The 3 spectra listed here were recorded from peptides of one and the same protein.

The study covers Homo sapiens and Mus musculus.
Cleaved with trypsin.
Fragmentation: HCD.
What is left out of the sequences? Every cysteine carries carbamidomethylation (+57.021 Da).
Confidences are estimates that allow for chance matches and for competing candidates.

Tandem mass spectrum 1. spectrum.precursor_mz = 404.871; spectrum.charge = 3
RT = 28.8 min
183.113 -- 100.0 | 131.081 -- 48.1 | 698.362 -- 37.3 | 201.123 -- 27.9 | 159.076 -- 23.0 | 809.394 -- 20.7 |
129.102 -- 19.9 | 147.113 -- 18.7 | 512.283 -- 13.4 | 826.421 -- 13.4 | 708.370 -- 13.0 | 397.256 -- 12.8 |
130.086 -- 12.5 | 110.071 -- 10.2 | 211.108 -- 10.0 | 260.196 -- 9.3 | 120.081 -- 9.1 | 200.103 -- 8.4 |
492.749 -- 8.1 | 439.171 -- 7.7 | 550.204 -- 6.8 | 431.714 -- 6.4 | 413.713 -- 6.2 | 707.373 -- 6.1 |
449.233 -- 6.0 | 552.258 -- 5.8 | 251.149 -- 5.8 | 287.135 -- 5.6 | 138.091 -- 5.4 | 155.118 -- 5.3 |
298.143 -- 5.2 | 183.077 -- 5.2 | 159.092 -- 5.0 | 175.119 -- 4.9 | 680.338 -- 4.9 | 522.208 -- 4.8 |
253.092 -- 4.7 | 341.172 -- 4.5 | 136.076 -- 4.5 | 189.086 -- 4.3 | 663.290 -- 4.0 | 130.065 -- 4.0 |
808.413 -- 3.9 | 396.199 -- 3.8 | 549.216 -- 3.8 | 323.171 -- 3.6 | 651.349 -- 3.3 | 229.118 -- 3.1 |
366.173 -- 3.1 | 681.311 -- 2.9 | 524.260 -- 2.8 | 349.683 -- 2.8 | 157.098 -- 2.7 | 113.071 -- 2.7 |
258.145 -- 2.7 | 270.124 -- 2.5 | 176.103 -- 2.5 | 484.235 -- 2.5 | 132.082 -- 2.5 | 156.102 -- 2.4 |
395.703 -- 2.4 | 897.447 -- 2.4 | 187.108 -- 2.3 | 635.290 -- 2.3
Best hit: EVSAQWDHLK (confidence 99%)
Fragment matches: 110.071 is imm. H; 129.102 is y1-H2O; 130.086 is y1-NH3; 147.113 is y1; 159.092 is imm. W; 201.123 is a2; 211.108 is b2-H2O; 229.118 is b2; 258.145 is internal VSA; 260.196 is y2; 287.135 is internal SAQ; 298.143 is b3-H2O; 341.172 is y5-NH3++; 349.683 is y5++; 397.256 is y3; 413.713 is y6++; 439.171 is internal WDH; 449.233 is y7++; 484.235 is y8-NH3++; 492.749 is y8++; 512.283 is y4; 552.258 is internal WDHL; 698.362 is y5; 808.413 is y6-H2O; 809.394 is y6-NH3; 826.421 is y6

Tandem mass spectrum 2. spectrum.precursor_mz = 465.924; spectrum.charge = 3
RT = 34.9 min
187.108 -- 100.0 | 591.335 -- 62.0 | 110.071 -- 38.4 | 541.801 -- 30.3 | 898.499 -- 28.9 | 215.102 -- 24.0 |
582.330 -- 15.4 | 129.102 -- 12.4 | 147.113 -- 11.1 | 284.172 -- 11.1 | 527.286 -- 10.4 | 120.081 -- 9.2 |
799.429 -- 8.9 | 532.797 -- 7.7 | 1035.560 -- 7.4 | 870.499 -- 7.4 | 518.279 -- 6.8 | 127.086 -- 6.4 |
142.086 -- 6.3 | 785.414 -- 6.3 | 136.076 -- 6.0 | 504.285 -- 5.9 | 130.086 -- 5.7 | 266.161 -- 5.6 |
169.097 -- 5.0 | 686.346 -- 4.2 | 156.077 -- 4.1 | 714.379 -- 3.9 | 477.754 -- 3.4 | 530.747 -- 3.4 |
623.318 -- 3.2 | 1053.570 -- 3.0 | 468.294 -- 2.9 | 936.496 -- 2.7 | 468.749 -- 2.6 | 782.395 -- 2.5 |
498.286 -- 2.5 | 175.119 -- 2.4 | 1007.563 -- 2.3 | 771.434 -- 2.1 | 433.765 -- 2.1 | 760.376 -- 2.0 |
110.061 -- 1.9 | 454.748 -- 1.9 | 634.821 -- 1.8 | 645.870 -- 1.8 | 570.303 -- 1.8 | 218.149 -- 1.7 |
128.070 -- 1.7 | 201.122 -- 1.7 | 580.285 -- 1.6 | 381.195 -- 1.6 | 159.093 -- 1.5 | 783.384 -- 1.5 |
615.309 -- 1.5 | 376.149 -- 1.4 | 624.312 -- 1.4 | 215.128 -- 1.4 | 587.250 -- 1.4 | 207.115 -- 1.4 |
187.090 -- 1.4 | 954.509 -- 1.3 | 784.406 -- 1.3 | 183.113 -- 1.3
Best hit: DVVSERLEALHK (confidence 99%)
Fragment matches: 110.071 is imm. H; 129.102 is y1-H2O; 130.086 is y1-NH3; 147.113 is y1; 187.108 is a2; 215.102 is b2; 266.161 is y2-H2O; 284.172 is y2; 433.765 is y7++; 468.294 is y4; 498.286 is y8++; 532.797 is y9-H2O++; 541.801 is y9++; 582.330 is y10-H2O++; 591.335 is y10++; 686.346 is b6; 771.434 is a7; 799.429 is b7

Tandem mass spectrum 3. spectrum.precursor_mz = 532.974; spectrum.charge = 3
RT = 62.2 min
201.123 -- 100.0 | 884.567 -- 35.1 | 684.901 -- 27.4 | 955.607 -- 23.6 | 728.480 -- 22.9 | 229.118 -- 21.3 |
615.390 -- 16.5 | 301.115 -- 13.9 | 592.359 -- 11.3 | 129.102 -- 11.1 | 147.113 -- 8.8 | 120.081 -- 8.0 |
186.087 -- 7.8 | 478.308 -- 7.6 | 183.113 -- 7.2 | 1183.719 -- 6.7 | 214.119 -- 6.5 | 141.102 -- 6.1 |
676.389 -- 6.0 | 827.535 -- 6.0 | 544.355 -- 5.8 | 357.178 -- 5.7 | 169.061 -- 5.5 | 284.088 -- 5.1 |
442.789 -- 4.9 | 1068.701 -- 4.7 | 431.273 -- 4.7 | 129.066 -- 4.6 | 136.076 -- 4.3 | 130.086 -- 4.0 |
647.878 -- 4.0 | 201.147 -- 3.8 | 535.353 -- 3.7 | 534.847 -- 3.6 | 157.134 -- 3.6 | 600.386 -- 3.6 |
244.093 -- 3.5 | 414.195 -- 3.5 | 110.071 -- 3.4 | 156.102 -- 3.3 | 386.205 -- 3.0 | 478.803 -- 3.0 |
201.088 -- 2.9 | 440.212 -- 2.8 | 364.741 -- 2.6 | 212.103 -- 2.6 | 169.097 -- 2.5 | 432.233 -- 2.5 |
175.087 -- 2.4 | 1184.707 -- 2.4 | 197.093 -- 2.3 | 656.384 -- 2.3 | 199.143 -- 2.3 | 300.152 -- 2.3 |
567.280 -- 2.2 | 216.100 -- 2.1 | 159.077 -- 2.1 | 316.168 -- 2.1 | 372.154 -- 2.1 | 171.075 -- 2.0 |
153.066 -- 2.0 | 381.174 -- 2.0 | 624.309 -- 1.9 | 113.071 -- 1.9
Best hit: DLGQDLAGVIAIQRK (confidence 99%)
Fragment matches: 129.066 is internal AG; 129.102 is y1-H2O; 130.086 is y1-NH3; 147.113 is y1; 186.087 is internal GQ; 201.123 is a2; 229.118 is b2; 244.093 is internal QD; 300.152 is internal DLA; 301.115 is internal GQD; 357.178 is internal QDL; 364.741 is y6++; 386.205 is a4; 414.195 is b4; 431.273 is y3; 442.789 is y8++; 478.308 is y9++; 534.847 is y10++; 535.353 is y10++ M+1; 544.355 is y4; 592.359 is y11++; 615.390 is y5; 624.309 is b6-H2O; 647.878 is y12-NH3++; 656.384 is y12++; 676.389 is y13-NH3++; 684.901 is y13++; 728.480 is y6; 827.535 is y7; 884.567 is y8; 955.607 is y9; 1068.701 is y10; 1183.719 is y11

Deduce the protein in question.
Spectrin beta chain, erythrocytic (Sptb, P15508, Mus musculus).